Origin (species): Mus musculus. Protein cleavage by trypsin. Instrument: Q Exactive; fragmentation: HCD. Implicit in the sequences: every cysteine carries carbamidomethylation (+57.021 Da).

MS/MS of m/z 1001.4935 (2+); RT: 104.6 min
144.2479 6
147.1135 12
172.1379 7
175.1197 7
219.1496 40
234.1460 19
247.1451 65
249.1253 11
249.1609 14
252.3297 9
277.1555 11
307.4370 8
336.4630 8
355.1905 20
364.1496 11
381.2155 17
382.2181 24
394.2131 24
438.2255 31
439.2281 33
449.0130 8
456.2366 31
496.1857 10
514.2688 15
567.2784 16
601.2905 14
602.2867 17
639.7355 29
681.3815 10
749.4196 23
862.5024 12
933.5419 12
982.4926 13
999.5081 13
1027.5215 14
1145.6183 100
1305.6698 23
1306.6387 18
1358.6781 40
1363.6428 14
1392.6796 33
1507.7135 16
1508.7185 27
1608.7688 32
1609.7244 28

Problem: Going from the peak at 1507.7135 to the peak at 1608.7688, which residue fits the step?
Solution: The distance between the peaks is 101.0553, which fits the residue mass of threonine (T), 101.0477.

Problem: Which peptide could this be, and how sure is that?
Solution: VFFTDSCPDALFNELVK
Estimated confidence: high, 99%
Also possible: none close

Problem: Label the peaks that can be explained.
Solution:
| m/z | ion |
|---|---|
| 147.1135 | y1 |
| 219.1496 | a2 |
| 247.1451 | b2 |
| 249.1253 | internal FT |
| 364.1496 | internal FTD |
| 394.2131 | b3 |
| 749.4196 | y6 |
| 862.5024 | y7 |
| 933.5419 | y8 |
| 1145.6183 | y10 |
| 1305.6698 | y11 |
| 1392.6796 | y12 |
| 1507.7135 | y13 |
| 1508.7185 | y13 iso1 |
| 1608.7688 | y14 |

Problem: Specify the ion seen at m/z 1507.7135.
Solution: m/z: 1507.7135 | Ion: y13 | Description: the last 13 residues (DSCPDALFNELVK), charge 1+

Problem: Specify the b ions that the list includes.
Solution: b2 and b3.